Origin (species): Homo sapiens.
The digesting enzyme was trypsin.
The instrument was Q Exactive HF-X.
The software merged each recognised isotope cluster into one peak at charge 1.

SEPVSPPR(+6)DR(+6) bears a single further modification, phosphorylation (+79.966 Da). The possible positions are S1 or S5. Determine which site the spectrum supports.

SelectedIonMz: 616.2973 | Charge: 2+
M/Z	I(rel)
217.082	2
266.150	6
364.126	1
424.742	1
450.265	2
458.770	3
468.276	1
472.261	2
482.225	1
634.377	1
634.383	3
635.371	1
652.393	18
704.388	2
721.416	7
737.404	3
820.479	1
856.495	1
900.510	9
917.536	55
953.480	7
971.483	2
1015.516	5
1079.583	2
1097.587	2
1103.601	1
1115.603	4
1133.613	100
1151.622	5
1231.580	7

Site assignment: S5 (SEPVS(ph)PPR(+6)DR(+6)). Ion evidence (b2 at 217.082 and y8 at 1015.516) fits S5, not S1.

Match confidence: 99%
Fragment assignments:
y8-H3PO4 917.54
y5 652.39
y6-H3PO4 721.42
precursor 1231.58
b9-H3PO4 953.48
y8 1015.52
y5-H2O 634.38
b2 217.08
internal-PPR(+6)D 472.26
y5-NH3 635.37
y7-H3PO4 820.48
internal-PVS(ph) 364.13
b5-H3PO4 482.23